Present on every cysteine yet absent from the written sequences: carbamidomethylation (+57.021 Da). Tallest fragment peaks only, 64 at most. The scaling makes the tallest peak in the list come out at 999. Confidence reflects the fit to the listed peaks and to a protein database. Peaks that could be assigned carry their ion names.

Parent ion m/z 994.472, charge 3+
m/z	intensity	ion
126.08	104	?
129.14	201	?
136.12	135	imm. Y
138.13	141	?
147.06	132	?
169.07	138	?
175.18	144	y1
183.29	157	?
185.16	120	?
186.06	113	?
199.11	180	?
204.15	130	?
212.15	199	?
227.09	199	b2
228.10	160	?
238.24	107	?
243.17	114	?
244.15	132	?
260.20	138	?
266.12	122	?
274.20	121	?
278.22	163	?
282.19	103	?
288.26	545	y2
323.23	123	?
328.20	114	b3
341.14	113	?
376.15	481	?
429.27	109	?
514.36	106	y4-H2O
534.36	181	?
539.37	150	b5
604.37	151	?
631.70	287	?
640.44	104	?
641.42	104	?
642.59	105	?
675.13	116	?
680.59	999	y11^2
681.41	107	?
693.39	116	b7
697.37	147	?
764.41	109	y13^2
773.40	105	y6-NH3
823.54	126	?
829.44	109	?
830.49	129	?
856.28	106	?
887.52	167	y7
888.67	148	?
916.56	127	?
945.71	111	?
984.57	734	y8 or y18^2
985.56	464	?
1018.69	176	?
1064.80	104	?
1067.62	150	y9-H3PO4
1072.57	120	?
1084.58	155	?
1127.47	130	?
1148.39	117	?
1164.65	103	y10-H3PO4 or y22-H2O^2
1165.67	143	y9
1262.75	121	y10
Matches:
1. LLTPNPGYGTQAGPSPAPPT[+79.9663]PPEEEDLR (0.98)
Mods: phosphorylation on T20
Formula: C128H198N33O47P
Bonds covered: 11 of 27
Stretches of unproven order: P4-N5, P6-G7, Y8-S15, P16-A17, T20-P21, P22-D26

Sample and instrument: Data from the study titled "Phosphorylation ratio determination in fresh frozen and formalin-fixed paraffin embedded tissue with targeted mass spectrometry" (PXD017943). The sample derives from Homo sapiens. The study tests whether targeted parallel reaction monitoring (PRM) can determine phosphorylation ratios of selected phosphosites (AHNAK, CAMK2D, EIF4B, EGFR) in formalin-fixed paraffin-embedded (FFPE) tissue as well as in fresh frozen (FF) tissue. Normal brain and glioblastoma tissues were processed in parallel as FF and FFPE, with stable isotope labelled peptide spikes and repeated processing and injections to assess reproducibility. Sample conditions: material: fresh frozen brain tissue; clinical group: normal brain. Which instrument? Orbitrap Fusion Lumos. Fragment tolerance: 0.5 m/z.